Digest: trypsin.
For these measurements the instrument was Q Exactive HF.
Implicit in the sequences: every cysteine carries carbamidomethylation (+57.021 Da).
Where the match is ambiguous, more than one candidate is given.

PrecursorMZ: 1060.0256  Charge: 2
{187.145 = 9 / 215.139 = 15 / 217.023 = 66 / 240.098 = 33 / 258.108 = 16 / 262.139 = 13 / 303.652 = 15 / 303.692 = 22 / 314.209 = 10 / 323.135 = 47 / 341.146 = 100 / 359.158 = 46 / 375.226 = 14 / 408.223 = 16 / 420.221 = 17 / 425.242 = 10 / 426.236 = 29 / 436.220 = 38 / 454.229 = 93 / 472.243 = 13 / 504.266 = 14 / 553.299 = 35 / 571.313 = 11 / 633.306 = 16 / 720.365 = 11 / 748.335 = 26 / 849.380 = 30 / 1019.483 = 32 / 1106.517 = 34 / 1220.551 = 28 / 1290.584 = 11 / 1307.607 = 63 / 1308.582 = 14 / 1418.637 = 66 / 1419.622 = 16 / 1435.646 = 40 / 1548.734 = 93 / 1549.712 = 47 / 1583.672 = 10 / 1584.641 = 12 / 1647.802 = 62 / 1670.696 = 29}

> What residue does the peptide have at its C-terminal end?
It is lysine (K).

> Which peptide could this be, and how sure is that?
1. EQTIVIQSNSGLTDEEIDK - 99%

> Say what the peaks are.
262.139 is y2, 375.226 is y3, 504.266 is y4, 633.306 is y5, 748.335 is y6, 849.380 is y7, 1019.483 is y9, 1106.517 is y10, 1220.551 is y11, 1307.607 is y12, 1435.646 is y13, 1548.734 is y14, 1647.802 is y15, 258.108 is b2, 359.158 is b3, 472.243 is b4, 571.313 is b5, 1418.637 is y13-NH3, 240.098 is b2-H2O, 341.146 is b3-H2O, 454.229 is b4-H2O, 553.299 is b5-H2O, 187.145 is internal TI-CO, 215.139 is internal TI, 314.209 is internal TIV